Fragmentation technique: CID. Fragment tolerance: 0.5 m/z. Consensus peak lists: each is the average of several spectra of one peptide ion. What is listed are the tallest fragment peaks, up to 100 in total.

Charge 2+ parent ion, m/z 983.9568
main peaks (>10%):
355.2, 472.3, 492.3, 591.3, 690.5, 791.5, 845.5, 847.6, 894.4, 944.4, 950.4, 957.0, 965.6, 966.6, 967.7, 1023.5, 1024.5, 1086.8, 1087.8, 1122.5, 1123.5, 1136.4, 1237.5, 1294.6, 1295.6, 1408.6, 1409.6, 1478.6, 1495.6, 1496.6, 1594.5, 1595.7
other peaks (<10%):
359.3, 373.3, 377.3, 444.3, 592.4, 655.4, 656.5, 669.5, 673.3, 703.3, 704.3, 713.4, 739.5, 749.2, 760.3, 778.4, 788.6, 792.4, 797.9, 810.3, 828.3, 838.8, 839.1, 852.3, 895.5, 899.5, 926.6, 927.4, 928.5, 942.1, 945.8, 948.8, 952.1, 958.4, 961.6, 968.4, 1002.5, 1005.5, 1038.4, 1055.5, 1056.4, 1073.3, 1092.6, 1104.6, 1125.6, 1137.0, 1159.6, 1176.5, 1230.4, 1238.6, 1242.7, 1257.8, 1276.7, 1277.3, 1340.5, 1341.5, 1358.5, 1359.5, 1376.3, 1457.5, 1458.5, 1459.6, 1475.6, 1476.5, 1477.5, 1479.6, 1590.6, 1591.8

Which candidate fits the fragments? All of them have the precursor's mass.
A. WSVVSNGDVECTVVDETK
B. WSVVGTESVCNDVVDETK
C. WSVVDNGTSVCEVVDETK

The peptide is WSVVSNGDVECTVVDETK (A). Matches among the b and y ions: 26 for A, 16 for B and 14 for C.

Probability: 99%
Peak annotations: y14 1495.6; y9 1023.5; y12 1294.6; y13 1408.6; y14 13C 1496.6; y5 591.3; y10 1122.5; y8 894.4; y15 1594.5; y4 492.3; y7 791.5; y13 13C 1409.6; y9 13C 1024.5; y10 13C 1123.5; b8 845.5; y11 1237.5; y6 690.5; y12 13C 1295.6; b3-H2O 355.2; b9 944.4; y14-NH3 1478.6; b4 472.3; y15 13C 1595.7; y16²⁺ 847.6; b9-NH3 927.4; b9-H2O 926.6; b15 1590.6; y8 13C 895.5; y15²⁺ 797.9; b8-NH3 828.3; b13-H2O 1358.5; y5 13C 592.4; b9-NH3 13C 928.5; a4 444.3; b6-NH3 656.5; b14 1475.6; y11 13C 1238.6; y9-H2O 1005.5; y3 377.3; b10-H2O 1055.5; b3 373.3; y10-H2O 1104.6; b6-H2O 655.4; y7 13C 792.4; y14-NH3 13C 1479.6; b7-NH3 713.4; y12-H2O 1276.7; b11-NH3 1159.6; b11 1176.5; b14 13C 1476.5